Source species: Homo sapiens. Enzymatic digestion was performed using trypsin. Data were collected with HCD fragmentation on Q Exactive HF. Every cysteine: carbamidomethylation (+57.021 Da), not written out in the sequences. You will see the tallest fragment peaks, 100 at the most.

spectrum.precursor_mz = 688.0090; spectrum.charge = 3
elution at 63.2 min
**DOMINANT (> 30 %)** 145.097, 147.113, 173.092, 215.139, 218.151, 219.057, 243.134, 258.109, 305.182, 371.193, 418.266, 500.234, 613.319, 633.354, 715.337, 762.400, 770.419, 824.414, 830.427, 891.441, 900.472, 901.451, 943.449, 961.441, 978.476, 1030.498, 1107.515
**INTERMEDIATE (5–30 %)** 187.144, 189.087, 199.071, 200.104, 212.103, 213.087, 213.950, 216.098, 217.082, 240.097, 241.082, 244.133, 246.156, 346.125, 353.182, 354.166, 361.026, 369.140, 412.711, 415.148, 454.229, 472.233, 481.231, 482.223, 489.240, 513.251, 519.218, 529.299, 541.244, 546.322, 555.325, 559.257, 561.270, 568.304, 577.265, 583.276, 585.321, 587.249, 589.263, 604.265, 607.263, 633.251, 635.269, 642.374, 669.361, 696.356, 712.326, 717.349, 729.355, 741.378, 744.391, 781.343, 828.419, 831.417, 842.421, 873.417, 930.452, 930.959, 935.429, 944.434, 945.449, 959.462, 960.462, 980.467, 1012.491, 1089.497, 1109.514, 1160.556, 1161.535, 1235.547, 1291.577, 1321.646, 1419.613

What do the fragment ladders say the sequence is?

The precursor has m/z 688.0090 and charge 3+, which gives a neutral mass of 2061.005 Da.

y ladder, starting at 19.018 for water plus a proton, read from the C-terminus:
y1 147.113: +128.095 = K
y2 218.151: +71.038 = A
y3 305.182: +87.031 = S
y4 418.266: +113.084 = L/I
y5 546.322: +128.056 = Q
y6 633.354: +87.032 = S
y7 762.400: +129.046 = E
y8 891.441: +129.041 = E
y9 978.476: +87.035 = S
y10 1107.515: +129.039 = E
y12 1321.646: +214.131 = perhaps L/I + T (order unknown)
From the last y ion to the whole peptide (MH+): 740.37 = an unresolved gap

For the b series, read from the N-terminus and start from a proton (1.007):
b2 243.134: +242.127 = perhaps E + L/I, or K + N (order unknown)
b3 371.193: +128.059 = Q
b4 500.234: +129.041 = E
b5 613.319: +113.085 = L/I
b6 741.378: +128.059 = Q
b7 842.421: +101.043 = T

The complement of y 1107.515 lies 113.08 from b 842.421: L/I

So far the sequence reads (242.127 Da)QELQTLESEESQLSAK, with masses in place of the unread parts. L = Leu or Ile.

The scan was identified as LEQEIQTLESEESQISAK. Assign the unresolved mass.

- LE: calculated 242.127, observed 242.127
Peptide mass: 2061.011 Da (calculated).

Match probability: 0.99
Peak labels: y1 = 147.113, internal-ES-28 = 189.087, internal-ES-18 = 199.071, a2 = 215.139, internal-SQ = 216.098, internal-ES = 217.082, y2 = 218.151, internal-EQ-18 = 240.097, b2 = 243.134, internal-EQ = 258.109, y3 = 305.182, internal-ESE = 346.125, b3-18 = 353.182, b3-17 = 354.166, b3 = 371.193, y4 = 418.266, y9-17(2+) = 481.231, b4-18 = 482.223, b4 = 500.234, y5-17 = 529.299, y5 = 546.322, a5 = 585.321, b5 = 613.319, y6 = 633.354, b6 = 741.378, y7-18 = 744.391, y7 = 762.400, b7-18 = 824.414, b7 = 842.421, y8 = 891.441, y16-18(2+) = 901.451, y9-18 = 960.462, y9-17 = 961.441, y9 = 978.476, y10-18 = 1089.497, y10 = 1107.515, y12 = 1321.646
Further peaks fit a co-eluting peptide: RAEDGSVIDYELIDQDAR, charge 3, m/z 689.00; its peaks: y2 = 246.156, y4 = 489.240, y5 = 604.265, b7 = 715.337, y6 = 717.349, b8 = 828.419, b9 = 943.449, b11 = 1235.547